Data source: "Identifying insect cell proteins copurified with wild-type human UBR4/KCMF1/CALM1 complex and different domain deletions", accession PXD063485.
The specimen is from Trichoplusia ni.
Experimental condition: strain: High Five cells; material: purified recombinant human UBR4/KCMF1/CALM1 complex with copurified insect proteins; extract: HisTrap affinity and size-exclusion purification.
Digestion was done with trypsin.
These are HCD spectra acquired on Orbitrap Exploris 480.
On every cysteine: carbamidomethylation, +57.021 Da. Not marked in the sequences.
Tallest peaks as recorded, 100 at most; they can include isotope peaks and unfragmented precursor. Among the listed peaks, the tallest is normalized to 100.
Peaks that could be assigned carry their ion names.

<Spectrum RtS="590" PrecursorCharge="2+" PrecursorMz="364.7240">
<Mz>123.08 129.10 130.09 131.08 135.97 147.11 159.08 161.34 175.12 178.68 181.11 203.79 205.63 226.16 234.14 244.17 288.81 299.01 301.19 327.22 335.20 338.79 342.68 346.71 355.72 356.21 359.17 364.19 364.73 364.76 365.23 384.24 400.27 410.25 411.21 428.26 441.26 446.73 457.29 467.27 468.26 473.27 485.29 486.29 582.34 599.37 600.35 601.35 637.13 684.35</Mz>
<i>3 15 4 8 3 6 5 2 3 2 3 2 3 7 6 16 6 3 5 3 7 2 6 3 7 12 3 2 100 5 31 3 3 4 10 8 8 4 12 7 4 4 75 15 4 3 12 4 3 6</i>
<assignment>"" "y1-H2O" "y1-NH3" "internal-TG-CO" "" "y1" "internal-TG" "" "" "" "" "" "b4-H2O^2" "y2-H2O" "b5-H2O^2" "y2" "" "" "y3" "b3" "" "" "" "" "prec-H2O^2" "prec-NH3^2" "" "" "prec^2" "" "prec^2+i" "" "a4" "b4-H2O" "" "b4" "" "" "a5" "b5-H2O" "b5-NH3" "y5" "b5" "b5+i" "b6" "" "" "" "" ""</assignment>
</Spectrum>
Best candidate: RVATGPK
Assignment confidence: 99%
Mods: none
Monoisotopic mass: 727.4341 Da
Mass error: -0.9 ppm
Matched intensity: 77%
Protein: 40S ribosomal protein S4 (LOC113495374, A0A7E5VNH5)
Residues: 128-134
Organism: Trichoplusia ni
Measured neutral mass: 727.433 Da
Order not shown by the fragments: R1-V2